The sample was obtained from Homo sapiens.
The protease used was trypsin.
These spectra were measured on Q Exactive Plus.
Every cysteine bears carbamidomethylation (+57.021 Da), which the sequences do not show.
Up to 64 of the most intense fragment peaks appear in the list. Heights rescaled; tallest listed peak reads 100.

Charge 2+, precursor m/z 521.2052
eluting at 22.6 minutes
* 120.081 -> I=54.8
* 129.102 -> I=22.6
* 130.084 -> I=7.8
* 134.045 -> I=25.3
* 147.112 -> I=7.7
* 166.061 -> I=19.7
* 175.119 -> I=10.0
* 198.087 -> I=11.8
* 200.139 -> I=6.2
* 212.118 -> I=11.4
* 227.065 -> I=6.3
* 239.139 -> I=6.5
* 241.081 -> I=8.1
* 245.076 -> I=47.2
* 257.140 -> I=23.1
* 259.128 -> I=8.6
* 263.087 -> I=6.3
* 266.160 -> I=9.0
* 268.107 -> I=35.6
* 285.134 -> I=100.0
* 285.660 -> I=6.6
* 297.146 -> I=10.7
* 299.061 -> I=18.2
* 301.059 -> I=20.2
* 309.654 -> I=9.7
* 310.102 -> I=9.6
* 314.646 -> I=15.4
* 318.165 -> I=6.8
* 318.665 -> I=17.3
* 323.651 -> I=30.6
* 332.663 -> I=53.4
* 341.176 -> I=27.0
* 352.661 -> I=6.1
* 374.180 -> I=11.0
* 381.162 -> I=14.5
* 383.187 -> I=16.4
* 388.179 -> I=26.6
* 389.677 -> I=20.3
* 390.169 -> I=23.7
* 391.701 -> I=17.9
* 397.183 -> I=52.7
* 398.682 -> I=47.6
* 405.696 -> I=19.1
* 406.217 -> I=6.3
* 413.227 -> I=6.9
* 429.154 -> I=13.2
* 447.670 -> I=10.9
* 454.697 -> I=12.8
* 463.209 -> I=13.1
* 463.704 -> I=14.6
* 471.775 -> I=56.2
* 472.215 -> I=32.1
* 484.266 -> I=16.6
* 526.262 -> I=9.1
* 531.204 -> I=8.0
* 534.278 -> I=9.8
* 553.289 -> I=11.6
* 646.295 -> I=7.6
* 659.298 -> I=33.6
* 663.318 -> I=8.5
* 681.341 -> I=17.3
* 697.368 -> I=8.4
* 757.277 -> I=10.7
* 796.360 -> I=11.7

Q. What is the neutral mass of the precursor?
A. Using (m/z − 1.00728) × 2, the mass is 1040.396 Da.

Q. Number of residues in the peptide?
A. Residue count: 8.

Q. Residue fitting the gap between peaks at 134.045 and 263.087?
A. The gap equals 129.042 and corresponds to glutamate (E), which has a residue mass of 129.043.

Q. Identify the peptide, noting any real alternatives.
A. FHKAS(+79.97)QED
Confidence: firm

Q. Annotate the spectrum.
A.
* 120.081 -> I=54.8 Imm-F
* 129.102 -> I=22.6 unassigned
* 130.084 -> I=7.8 unassigned
* 134.045 -> I=25.3 y1
* 147.112 -> I=7.7 unassigned
* 166.061 -> I=19.7 unassigned
* 175.119 -> I=10.0 unassigned
* 198.087 -> I=11.8 unassigned
* 200.139 -> I=6.2 internal KA
* 212.118 -> I=11.4 unassigned
* 227.065 -> I=6.3 unassigned
* 239.139 -> I=6.5 unassigned
* 241.081 -> I=8.1 unassigned
* 245.076 -> I=47.2 y2-H2O
* 257.140 -> I=23.1 a2
* 259.128 -> I=8.6 unassigned
* 263.087 -> I=6.3 y2
* 266.160 -> I=9.0 internal HK
* 268.107 -> I=35.6 unassigned
* 285.134 -> I=100.0 b2
* 285.660 -> I=6.6 unassigned
* 297.146 -> I=10.7 unassigned
* 299.061 -> I=18.2 unassigned
* 301.059 -> I=20.2 unassigned
* 309.654 -> I=9.7 unassigned
* 310.102 -> I=9.6 unassigned
* 314.646 -> I=15.4 unassigned
* 318.165 -> I=6.8 unassigned
* 318.665 -> I=17.3 unassigned
* 323.651 -> I=30.6 unassigned
* 332.663 -> I=53.4 unassigned
* 341.176 -> I=27.0 b6-H3PO4++
* 352.661 -> I=6.1 unassigned
* 374.180 -> I=11.0 unassigned
* 381.162 -> I=14.5 b6-H2O++
* 383.187 -> I=16.4 unassigned
* 388.179 -> I=26.6 unassigned
* 389.677 -> I=20.3 unassigned
* 390.169 -> I=23.7 b6++
* 391.701 -> I=17.9 unassigned
* 397.183 -> I=52.7 unassigned
* 398.682 -> I=47.6 y7-H3PO4++
* 405.696 -> I=19.1 b7-H3PO4++
* 406.217 -> I=6.3 unassigned
* 413.227 -> I=6.9 b3
* 429.154 -> I=13.2 unassigned
* 447.670 -> I=10.9 y7++
* 454.697 -> I=12.8 unassigned
* 463.209 -> I=13.1 unassigned
* 463.704 -> I=14.6 unassigned
* 471.775 -> I=56.2 unassigned
* 472.215 -> I=32.1 precursor-H3PO4++
* 484.266 -> I=16.6 b4
* 526.262 -> I=9.1 unassigned
* 531.204 -> I=8.0 y5-H3PO4
* 534.278 -> I=9.8 unassigned
* 553.289 -> I=11.6 b5-H3PO4
* 646.295 -> I=7.6 unassigned
* 659.298 -> I=33.6 y6-H3PO4
* 663.318 -> I=8.5 unassigned
* 681.341 -> I=17.3 b6-H3PO4
* 697.368 -> I=8.4 unassigned
* 757.277 -> I=10.7 y6
* 796.360 -> I=11.7 y7-H3PO4

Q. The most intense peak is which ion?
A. At m/z 285.134: b2, corresponding to the first 2 residues (FH), charge 1+.

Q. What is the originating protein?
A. Nucleolar protein 56 (NOP56, O00567), residues 587 to 594.

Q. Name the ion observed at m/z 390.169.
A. Peak at m/z 390.169, assigned b6++: the first 6 residues (FHKASQ), charge 2+.

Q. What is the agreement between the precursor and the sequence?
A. The error is -0.6 ppm relative to the theoretical m/z of 521.2055.